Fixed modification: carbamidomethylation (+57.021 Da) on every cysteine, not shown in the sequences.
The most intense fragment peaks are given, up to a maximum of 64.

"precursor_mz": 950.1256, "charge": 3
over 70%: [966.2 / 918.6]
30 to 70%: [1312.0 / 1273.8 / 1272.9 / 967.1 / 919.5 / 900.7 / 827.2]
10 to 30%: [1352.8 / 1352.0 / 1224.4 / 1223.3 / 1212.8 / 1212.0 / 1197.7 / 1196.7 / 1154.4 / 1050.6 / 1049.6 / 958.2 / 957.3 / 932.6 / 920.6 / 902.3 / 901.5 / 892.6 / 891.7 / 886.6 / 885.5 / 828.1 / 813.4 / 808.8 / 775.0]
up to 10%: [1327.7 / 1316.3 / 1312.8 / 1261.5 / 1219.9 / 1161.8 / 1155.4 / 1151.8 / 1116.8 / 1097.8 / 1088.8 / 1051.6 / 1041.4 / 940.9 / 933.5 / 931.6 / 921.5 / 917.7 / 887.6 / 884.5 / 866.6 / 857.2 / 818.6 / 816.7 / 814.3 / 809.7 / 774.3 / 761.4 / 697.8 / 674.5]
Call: HLPQEFGDQDLLQMFMPFGNVVSAK (prob. 99%)
Elemental formula: C129H194N32O37S2; Calculated monoisotopic mass: 2847.3724 Da; Error: -6.1 ppm; Share of listed intensity explained: 46%; Bonds covered: 10 of 24; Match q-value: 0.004; Taxon: Homo sapiens; Specificity: one end was not made by the enzyme; Stretches of unproven order: H1-Q13, P17-F18, N20-V21
Labelled peaks:
674.5 y_7
918.6 y_9
1049.6 y_10
1196.7 y_11
1327.7 y_12
761.4 b_13++
827.2 b_14++
900.7 b_15++
966.2 b_16++
1116.8 b_19++
1223.3 b_21++
1272.9 b_22++
1316.3 b_23++
1352.0 b_24++
891.7 b_15-H2O++
919.5 y_9 M+1
1050.6 y_10 M+1
1197.7 y_11 M+1

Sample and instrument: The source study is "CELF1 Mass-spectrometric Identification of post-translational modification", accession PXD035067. Material from Homo sapiens was analysed. Experimental condition: strain: MCF-10A; material: cells, GFP-CELF1 immunoprecipitate gel band; genotype: overexpression of GFP-tagged wild-type CELF1; extract: trypsin digest. The protease used was trypsin. Note that the data were acquired on Orbitrap Fusion Lumos with CID fragmentation. Fragment masses are of low resolution, good to about 0.5 m/z.